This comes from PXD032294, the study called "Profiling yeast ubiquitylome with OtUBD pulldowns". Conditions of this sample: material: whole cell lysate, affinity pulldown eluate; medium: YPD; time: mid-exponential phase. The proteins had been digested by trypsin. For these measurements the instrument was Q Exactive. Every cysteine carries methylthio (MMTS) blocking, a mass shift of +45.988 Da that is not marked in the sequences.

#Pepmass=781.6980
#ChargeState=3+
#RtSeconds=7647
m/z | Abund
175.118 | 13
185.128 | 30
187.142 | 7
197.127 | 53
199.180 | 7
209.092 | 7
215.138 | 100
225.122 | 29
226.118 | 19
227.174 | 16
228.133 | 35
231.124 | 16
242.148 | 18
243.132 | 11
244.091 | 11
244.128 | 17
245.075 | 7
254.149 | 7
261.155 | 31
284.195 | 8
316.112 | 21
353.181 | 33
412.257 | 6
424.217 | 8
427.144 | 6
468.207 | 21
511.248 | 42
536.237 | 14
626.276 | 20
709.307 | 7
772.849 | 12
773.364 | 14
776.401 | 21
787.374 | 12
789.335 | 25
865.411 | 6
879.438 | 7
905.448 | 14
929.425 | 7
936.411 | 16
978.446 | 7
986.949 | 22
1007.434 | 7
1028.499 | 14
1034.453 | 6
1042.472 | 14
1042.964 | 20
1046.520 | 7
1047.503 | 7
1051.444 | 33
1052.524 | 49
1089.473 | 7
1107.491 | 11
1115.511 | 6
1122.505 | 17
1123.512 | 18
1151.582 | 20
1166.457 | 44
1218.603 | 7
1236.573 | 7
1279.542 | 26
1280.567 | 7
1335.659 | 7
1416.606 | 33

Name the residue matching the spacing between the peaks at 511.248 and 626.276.
The separation is 115.028, consistent with aspartate (D) at residue mass 115.027.

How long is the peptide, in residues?
Length: 19 residues.

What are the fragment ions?
185.13 -> AI internal, 215.14 -> a(2), 225.12 -> b(2)-H2O, 242.15 -> LQ internal, 243.13 -> b(2), 244.09 -> QD internal, 244.13 -> y(2)-NH3, 245.08 -> DE internal, 261.16 -> y(2), 316.11 -> DEA internal, 353.18 -> b(3)-H2O, 424.22 -> y(3), 468.21 -> b(4)-H2O, 511.25 -> y(4), 626.28 -> y(5), 772.85 -> y(12) 2+, 789.34 -> y(6), 929.43 -> y(15) 2+, 936.41 -> y(7), 978.45 -> y(16)-NH3 2+, 986.95 -> y(16) 2+, 1042.47 -> y(17)-NH3 2+, 1046.52 -> b(9)-H2O, 1047.50 -> b(9)-NH3, 1051.44 -> y(8), 1166.46 -> y(9), 1279.54 -> y(10), 1416.61 -> y(11)

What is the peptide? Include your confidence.
1) ELQDEAIKHIDDFYDSYNK (0.99)

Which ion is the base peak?
It is a(2) at m/z 215.138: the first 2 residues (EL), charge 1+, minus CO.

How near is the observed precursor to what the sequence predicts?
theoretical_mz=781.6974; error=+0.8 ppm.

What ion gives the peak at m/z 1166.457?
Assignment for m/z 1166.457: y(9), i.e. the last 9 residues (DDFYDSYNK), charge 1+.